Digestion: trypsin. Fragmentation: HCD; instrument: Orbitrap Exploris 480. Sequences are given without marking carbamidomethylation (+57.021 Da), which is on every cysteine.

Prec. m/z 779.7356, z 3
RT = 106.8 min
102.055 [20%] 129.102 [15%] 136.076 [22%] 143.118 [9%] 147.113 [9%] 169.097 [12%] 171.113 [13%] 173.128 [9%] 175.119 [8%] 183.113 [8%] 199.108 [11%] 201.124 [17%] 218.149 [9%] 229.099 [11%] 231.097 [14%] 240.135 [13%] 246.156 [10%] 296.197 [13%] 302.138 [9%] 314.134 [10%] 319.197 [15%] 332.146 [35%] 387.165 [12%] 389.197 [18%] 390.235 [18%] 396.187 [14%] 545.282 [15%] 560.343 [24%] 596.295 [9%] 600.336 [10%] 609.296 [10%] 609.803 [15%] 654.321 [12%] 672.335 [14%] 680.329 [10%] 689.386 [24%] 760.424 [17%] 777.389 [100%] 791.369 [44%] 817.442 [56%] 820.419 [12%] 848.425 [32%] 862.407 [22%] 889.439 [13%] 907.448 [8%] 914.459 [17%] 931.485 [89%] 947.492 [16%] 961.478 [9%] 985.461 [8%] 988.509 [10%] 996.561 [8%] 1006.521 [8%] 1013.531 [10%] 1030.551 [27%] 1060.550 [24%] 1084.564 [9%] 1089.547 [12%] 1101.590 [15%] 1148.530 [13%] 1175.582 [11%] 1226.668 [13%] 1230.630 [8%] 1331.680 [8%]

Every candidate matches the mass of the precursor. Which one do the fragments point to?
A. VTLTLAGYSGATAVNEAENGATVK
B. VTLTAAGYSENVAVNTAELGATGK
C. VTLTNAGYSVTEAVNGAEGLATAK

C, i.e. VTLTNAGYSVTEAVNGAEGLATAK.

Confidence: almost certain, 99%
Identified fragments:
102.055: Imm-E
129.102: y1-H2O
136.076: Imm-Y
143.118: internal AV-CO
147.113: y1
171.113: internal AV
173.128: a2
183.113: b2-H2O
201.124: b2
218.149: y2
231.097: internal TE
296.197: b3-H2O
319.197: y3
390.235: y4
560.343: y6
600.336: b6
689.386: y7
760.424: y8
817.442: y9
820.419: b8
889.439: b9-H2O
907.448: b9
914.459: y10-NH3
931.485: y10
988.509: b10-H2O
1006.521: b10
1013.531: y11-NH3
1030.551: y11
1084.564: y12-NH3
1089.547: b11-H2O
1101.590: y12
1230.630: y13
1331.680: y14
Further peaks fit a co-eluting peptide: EKWDLPTDYPM[Oxidation]VAPAYAEAR (3+), giving y1 175.119, y2 246.156, y5 609.296, b5 672.335, y7 777.389, y8 848.425, y9 947.492, b8 985.461, b9 1148.530